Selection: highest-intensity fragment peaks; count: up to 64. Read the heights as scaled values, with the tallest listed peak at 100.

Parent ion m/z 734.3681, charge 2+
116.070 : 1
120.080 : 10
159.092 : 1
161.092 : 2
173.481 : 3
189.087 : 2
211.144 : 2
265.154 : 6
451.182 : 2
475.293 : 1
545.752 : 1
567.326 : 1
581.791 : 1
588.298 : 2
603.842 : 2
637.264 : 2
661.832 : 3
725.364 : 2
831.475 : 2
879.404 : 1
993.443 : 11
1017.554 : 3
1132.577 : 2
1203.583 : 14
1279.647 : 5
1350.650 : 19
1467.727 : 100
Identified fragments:
- 120.080: F immonium
- 159.092: W immonium
- 161.092: a2
- 189.087: b2
- 211.144: int PL
- 265.154: y2
- 451.182: b4
- 475.293: y4
- 545.752: b9++
- 637.264: b5
- 725.364: prec-H2O++
- 831.475: y7
- 879.404: b7
- 993.443: b8
- 1017.554: y8
- 1132.577: y9
- 1203.583: b10
- 1279.647: y10
- 1350.650: b11
- 1467.727: prec
Candidates:
1) STFDWKNNPLFV (high)
Mods: none
Formula: C70H98N16O19
Precursor error: +1.5 ppm
Protein match: Nucleolar protein 6 (NOL6, Q9H6R4)
Protein's organism: Homo sapiens

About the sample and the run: The sample comes from Homo sapiens. Conditions of this sample: run type: fraction series; strain: SK-N-MC expressing HLA-A*02:01; material: cells; health: Ewing sarcoma; treatment: untreated; extract: HLA class I peptides (bb7.2 immunoprecipitation); fraction: 6. A protease was not used on the sample before the peptides were measured. Data were collected on Orbitrap Fusion.